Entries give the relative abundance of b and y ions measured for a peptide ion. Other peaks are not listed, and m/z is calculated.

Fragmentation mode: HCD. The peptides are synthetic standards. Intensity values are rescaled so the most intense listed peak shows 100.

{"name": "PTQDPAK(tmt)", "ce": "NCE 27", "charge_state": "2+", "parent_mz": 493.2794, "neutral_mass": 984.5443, "mzs": [199.108,327.166,376.276,394.229,442.193,444.753,447.313,544.366,659.393,787.451,888.499], "intensities": [14,7,10,11,55,6,5,100,26,14,4], "annotation": ["b2","b3","y1","y5++","b4","y6++","y2","y3","y4","y5","y6"]}

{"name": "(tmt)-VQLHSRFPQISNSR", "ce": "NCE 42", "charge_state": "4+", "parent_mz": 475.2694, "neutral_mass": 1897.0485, "mzs": [175.119,262.151,317.529,329.239,354.224,366.552,376.194,397.740,398.903,401.214,441.589,443.565,457.297,463.226,475.790,549.325,552.799,570.381,576.310,596.315,597.851,661.880,664.845,704.369,707.440,721.387,785.416,794.472,801.421,948.490], "intensities": [26,12,25,65,6,7,15,5,6,6,5,2,100,80,37,12,3,30,25,32,7,15,14,6,4,2,2,2,15,6], "annotation": ["y1","y2","b6+++","b1","b4++","b7+++","y3","b5++","b8+++","y7++","b9+++","y11+++","b2","y4","b6++","b7++","y9++","b3","y5","y10++","b8++","b9++","y11++","y6","b4","y12++","y13++","b5","y7","y8"]}

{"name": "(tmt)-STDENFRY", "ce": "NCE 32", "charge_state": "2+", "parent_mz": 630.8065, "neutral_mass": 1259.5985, "mzs": [182.081,317.202,338.182,418.250,485.251,533.277,540.270,599.294,662.319,728.336,776.362,843.363,923.431,944.411], "intensities": [8,14,5,7,6,100,42,24,49,62,65,6,22,15], "annotation": ["y1","b1","y2","b2","y3","b3","b7++","y4","b4","y5","b5","y6","b6","y7"]}

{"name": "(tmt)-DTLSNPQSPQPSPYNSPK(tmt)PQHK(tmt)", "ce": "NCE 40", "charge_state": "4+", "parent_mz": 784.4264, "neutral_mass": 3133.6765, "mzs": [345.197,376.276,446.245,513.335,559.329,596.882,640.398,646.361,697.419,717.397,738.446,760.404,778.951,827.477,857.457,870.994,919.520,985.515,1072.547,1095.704,1192.757], "intensities": [23,62,35,21,31,23,14,48,13,5,61,100,7,35,6,6,22,10,9,5,10], "annotation": ["b1","y1","b2","y2","b3","y6++","y7++","b4","y8++","y15+++","y4","b5","y9++","y10++","b6","y11++","y12++","b7","b8","y5","y6"]}

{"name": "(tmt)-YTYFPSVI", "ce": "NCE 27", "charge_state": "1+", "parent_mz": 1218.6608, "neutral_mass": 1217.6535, "mzs": [393.234,415.255,494.281,562.324,657.345,804.413,901.466,988.498,1087.566], "intensities": [10,8,15,4,39,100,2,9,21], "annotation": ["b1","y4","b2","y5","b3","b4","b5","b6","b7"]}

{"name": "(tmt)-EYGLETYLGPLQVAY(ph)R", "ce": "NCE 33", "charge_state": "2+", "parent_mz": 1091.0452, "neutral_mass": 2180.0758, "mzs": [175.119,359.213,418.149,489.186,522.276,579.298,588.254,692.382,716.313,821.424,829.397,922.472,926.450,983.471,1085.535,1096.555,1198.619,1255.641,1259.618,1360.666,1465.778,1489.709,1593.836,1659.814,1692.905,1822.878], "intensities": [39,100,13,30,42,42,24,40,9,55,6,47,37,77,47,34,58,31,17,23,8,8,7,12,7,10], "annotation": ["y1","b1","y2","y3","b2","b3","y4","b4","y5","b5","y6","b6","y7","y8","b7","y9","b8","b9","y10","y11","b11","y12","b12","y14","b13","y15"]}

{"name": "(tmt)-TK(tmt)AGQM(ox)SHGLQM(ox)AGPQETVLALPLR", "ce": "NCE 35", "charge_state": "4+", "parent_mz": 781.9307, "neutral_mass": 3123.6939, "mzs": [175.119,288.203,331.218,344.742,380.260,385.256,439.245,458.252,472.800,495.946,498.340,538.633,546.318,569.377,587.644,589.834,611.323,618.869,630.331,658.363,662.682,678.698,682.461,686.874,705.368,727.710,743.416,748.382,756.416,770.396,781.529,807.445,876.461,880.963,882.577,905.498,916.482,944.593,944.992,946.507,1011.620,1057.548,1091.061,1139.678,1178.660,1236.731,1293.753,1315.719,1364.790,1511.825], "intensities": [17,1,3,1,3,46,7,31,5,21,32,55,6,62,41,9,14,11,27,20,6,2,100,24,11,8,28,10,3,5,47,32,2,25,63,3,13,3,23,9,52,3,2,18,3,41,32,2,16,2], "annotation": ["y1","y2","b1","b2++","b3++","y3","b8+++","b9+++","b5++","b10+++","y4","b11+++","b6++","y5","b12+++","b7++","b13+++","y11++","b14+++","b8++","b15+++","y19+++","y6","b9++","b16+++","y20+++","b10++","b17+++","y14++","y21+++","y7","b11++","b21+++","b12++","y8","y17++","b13++","b5","b14++","b23+++","y9","b16++","y20++","y10","b7","y11","y12","b8","y13","y14"]}

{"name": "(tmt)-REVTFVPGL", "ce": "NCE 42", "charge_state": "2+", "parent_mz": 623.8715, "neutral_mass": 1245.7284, "mzs": [132.102,189.123,286.176,358.219,385.245,386.271,431.753,481.287,515.314,529.813,558.324,614.382,715.430,862.498,961.567], "intensities": [3,11,100,25,2,12,43,10,6,2,1,3,17,39,9], "annotation": ["y1","y2","y3","b4++","y4","b1","b5++","b6++","b2","b7++","b8++","b3","b4","b5","b6"]}

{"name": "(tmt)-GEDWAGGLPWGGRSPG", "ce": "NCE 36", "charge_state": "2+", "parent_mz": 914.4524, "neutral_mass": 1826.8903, "mzs": [173.092,260.124,287.192,416.234,473.247,530.268,531.261,716.347,717.341,784.894,788.378,813.400,828.410,845.399,902.421,926.484,983.506,1015.505,1040.527,1111.564,1112.557,1297.644,1298.637,1412.680], "intensities": [23,7,7,17,5,12,100,6,14,21,15,35,6,10,43,4,7,42,16,16,7,40,18,6], "annotation": ["y2","y3","b1","b2","y5","y6","b3","y7","b4","b13++","b5","y8","b14++","b6","b7","y9","y10","b8","y11","y12","b9","y13","b10","b12"]}

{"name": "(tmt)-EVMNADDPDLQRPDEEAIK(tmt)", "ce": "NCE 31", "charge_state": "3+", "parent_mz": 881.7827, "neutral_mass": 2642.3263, "mzs": [359.213,376.276,458.281,489.360,560.397,589.322,689.440,703.365,714.406,774.402,807.393,818.482,820.446,877.960,889.429,913.433,1004.456,1028.013,1030.562,1093.533,1143.068,1216.535], "intensities": [11,9,9,2,4,6,4,4,31,4,4,11,100,9,13,9,48,2,9,4,4,7], "annotation": ["b1","y1","b2","y2","y3","b3","y4","b4","y10++","b5","b12++","y5","y12++","y13++","b6","b14++","b7","y16++","y7","y17++","y18++","b9"]}

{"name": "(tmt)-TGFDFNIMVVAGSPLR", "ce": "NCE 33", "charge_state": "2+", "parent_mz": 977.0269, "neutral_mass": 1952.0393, "mzs": [175.119,331.218,385.256,388.239,529.309,535.308,600.346,650.335,699.415,797.403,798.483,911.446,929.524,1024.530,1042.608,1155.571,1156.651,1254.639,1303.719,1353.707,1418.746,1424.745,1481.766,1565.814,1568.798,1622.836], "intensities": [33,37,11,17,12,19,19,100,24,13,13,27,23,18,9,14,15,13,37,9,9,5,2,5,2,10], "annotation": ["y1","b1","y3","b2","y5","b3","y6","b4","y7","b5","y8","b6","y9","b7","y10","b8","y11","b9","y12","b10","y13","b11","b12","y14","b13","y15"]}